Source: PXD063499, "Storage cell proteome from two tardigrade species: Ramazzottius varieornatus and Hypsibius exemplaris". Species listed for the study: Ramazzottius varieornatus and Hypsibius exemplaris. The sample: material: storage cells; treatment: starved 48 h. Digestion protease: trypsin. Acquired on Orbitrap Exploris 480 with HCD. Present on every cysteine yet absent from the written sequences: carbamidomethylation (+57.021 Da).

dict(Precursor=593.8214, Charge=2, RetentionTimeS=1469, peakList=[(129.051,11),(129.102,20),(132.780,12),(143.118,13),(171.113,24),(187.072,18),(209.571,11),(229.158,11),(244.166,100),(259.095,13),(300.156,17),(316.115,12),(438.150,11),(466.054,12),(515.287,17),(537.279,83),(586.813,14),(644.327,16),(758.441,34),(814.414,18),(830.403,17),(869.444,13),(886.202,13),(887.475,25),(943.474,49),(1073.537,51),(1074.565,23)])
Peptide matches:
* IGEEGTKVEPK, 0.99
Formula: C51H87N13O19 | Monoisotopic mass: 1185.6241 Da | Matched intensity: 70% | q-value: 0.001 | Measured neutral mass: 1185.628 Da | Stretches of unproven order: G5-E9, P10-K11
Assigned peaks: {"y(2)": 244.17, "y(7)": 758.44, "y(8)": 887.48, "y(10)": 1073.54, "y(10)^2": 537.28, "b(2)": 171.11, "b(3)": 300.16, "b(9)": 943.47, "y(1)-H2O": 129.10, "a(2)": 143.12, "internal GE": 187.07, "internal EE": 259.10, "internal GEE": 316.12}